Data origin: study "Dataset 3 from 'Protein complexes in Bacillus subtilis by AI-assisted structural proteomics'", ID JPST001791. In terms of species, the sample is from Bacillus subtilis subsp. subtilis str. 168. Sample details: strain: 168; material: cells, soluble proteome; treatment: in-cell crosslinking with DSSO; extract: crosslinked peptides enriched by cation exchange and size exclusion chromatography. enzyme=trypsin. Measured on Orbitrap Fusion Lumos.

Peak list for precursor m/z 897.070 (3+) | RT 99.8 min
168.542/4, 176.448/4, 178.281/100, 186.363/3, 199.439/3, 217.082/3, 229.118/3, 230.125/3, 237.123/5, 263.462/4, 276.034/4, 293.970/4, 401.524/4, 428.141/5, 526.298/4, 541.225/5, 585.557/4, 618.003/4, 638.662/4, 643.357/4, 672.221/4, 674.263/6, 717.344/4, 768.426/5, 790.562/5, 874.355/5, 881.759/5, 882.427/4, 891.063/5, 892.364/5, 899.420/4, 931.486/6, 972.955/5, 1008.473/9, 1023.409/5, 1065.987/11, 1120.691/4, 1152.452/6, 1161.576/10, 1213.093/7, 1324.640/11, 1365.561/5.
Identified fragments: 526.298 = y_4 | 768.426 = y_6 | 931.486 = y_7 | 1161.576 = y_9 | 1324.640 = y_10 | 899.420 = y_14 2+ | 972.955 = y_15 2+ | 1008.473 = y_16 2+ | 1065.987 = y_17 2+ | 674.263 = b_7 | 892.364 = b_9 | 1023.409 = b_10 | 1152.452 = b_11 | 1365.561 = b_13 | 428.141 = b_5-H2O | 541.225 = b_6-H2O | 874.355 = b_9-H2O | 891.063 = prec-H2O 3+
Top hit: TGGDDLDAFMENVYTEYIEELHK
Estimated confidence: almost certain
Chemical formula: C118H173N27O43S
Matched intensity: 37%
Bonds covered: 11 of 22
Order not fixed by the main ion series: T1-L6, N12-V13, T15-E16, I18-E19, E20-K23